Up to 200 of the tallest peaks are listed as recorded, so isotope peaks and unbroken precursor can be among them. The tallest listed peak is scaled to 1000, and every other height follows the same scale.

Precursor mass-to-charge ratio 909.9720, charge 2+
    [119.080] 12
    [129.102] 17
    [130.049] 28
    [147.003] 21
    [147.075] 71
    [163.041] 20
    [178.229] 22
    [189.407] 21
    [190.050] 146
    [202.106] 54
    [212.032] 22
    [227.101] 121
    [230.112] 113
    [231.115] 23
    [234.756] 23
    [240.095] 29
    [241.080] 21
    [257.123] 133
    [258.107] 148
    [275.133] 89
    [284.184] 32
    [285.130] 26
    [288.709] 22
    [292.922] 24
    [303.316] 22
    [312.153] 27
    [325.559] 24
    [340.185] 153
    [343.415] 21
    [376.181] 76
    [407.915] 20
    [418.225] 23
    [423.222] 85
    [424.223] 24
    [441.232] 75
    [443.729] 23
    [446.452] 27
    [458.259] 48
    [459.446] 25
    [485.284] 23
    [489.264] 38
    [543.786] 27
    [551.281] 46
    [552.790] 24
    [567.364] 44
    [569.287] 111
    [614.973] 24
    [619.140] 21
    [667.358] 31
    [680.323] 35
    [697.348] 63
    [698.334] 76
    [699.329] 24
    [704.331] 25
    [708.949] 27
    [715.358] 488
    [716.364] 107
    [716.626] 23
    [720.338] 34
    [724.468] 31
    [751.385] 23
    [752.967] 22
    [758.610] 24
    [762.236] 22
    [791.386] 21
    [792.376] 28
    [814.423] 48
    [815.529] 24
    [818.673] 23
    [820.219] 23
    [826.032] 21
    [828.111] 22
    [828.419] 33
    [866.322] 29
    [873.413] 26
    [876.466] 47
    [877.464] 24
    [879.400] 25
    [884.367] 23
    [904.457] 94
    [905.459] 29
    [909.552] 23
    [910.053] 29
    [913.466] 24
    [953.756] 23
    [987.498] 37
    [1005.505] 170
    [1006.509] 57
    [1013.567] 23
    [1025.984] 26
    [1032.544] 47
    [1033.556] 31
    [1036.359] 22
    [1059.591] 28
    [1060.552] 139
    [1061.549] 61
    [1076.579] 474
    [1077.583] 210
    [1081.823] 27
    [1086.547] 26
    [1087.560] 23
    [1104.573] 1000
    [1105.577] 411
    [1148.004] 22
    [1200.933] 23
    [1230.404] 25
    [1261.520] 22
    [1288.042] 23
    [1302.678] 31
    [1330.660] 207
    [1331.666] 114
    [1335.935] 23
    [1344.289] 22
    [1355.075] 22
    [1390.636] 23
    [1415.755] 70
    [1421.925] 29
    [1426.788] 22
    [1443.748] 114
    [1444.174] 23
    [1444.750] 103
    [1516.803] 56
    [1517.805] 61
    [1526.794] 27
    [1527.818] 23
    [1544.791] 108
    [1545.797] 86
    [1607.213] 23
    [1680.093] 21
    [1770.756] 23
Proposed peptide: GSQQYRALTVPELTQQ (99%)
PTMs: none
Mass error: +1.2 ppm
Backbone bonds with an ion: 8 of 15
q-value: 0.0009
Order not shown by the fragments: G1-R6, A7-L8, P11-E12
Assignments: y1+ at 147.08; y2+ at 275.13; y3+ at 376.18; y4+ at 489.26; y6+ at 715.36; y7+ at 814.42; b6+ at 720.34; b8+ at 904.46; b9+ at 1005.51; b10+ at 1104.57; b10++ at 552.79; b12+ at 1330.66; b13+ at 1443.75; b14+ at 1544.79; y1-NH3+ at 130.05; y2-H2O+ at 257.12; y2-NH3+ at 258.11; y6-H2O+ at 697.35; y6-NH3+ at 698.33; b8-H2O++ at 443.73; b9-H2O+ at 987.50; b10-H2O++ at 543.79; b14-H2O+ at 1526.79; b15-NH3++ at 828.42; a8+ at 876.47; a10+ at 1076.58; a12+ at 1302.68; a13+ at 1415.76; a14+ at 1516.80; internal PE at 227.10; internal TQ at 230.11; internal PEL at 340.19; internal PELT at 441.23; internal PELTQ at 569.29; internal TQ M+1 at 231.12; y6-NH3+ M+1 at 699.33; y6+ M+1 at 716.36; a8+ M+1 at 877.46; b8+ M+1 at 905.46; b9+ M+1 at 1006.51; a10+ M+1 at 1077.58; b10+ M+1 at 1105.58; b12+ M+1 at 1331.67; b13+ M+1 at 1444.75; a14+ M+1 at 1517.81; b14-H2O+ M+1 at 1527.82; b14+ M+1 at 1545.80

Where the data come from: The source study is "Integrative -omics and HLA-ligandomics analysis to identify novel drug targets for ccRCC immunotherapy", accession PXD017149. Sample organism: Homo sapiens. Conditions of this sample: material: tumor tissue; clinical group: clear cell renal cell carcinoma; extract: HLA class II peptides (Tü39 and L243 immunoprecipitation). The analysis was done without digesting the sample with a protease. Instrument and fragmentation method: LTQ Orbitrap, HCD.